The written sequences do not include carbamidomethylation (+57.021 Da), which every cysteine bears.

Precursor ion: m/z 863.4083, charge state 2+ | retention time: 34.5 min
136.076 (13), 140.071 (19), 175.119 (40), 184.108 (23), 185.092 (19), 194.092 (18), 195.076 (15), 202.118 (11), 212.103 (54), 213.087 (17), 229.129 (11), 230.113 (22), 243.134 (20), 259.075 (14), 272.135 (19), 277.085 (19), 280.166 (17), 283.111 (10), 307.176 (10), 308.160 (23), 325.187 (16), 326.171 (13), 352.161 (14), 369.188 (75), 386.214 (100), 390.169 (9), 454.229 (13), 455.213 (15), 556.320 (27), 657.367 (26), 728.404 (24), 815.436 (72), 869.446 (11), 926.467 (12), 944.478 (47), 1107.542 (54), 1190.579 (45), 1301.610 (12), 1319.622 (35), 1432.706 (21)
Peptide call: QTLEM[+15.9949]YESATGIPNR
Confidence: firm
PTMs: oxidation on M5
Chemical formula: C72H116N20O27S
Theoretical neutral mass: 1724.8039 Da
Precursor error: -1.1 ppm
Backbone bonds with an ion: 9 of 14
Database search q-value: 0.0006
Interpreted peaks: 136.076: Y immonium, 175.119: y1, 202.118: a2, 212.103: b2-H2O, 213.087: b2-NH3, 230.113: b2, 243.134: internal LE, 259.075: internal EM[+15.9949]-H2O, 272.135: y2-NH3, 277.085: internal EM[+15.9949], 325.187: b3-H2O, 326.171: b3-NH3, 369.188: y3-NH3, 386.214: y3, 390.169: internal LEM[+15.9949], 454.229: b4-H2O, 455.213: b4-NH3, 556.320: y5, 657.367: y6, 728.404: y7, 815.436: y8, 926.467: y9-H2O, 944.478: y9, 1107.542: y10, 1190.579: y11-CH4SO, 1319.622: y12-CH4SO, 1432.706: y13-CH4SO

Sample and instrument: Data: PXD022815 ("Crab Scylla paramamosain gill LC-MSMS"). Biological source: Scylla paramamosain. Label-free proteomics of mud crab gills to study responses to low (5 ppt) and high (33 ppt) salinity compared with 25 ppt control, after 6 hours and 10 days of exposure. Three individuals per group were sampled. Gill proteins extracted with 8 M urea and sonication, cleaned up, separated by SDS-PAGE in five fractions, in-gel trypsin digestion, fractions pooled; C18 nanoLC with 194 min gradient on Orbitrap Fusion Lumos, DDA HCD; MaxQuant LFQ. Protein digestion was performed with trypsin. The instrument in this experiment was Orbitrap Fusion Lumos; ions were fragmented by HCD.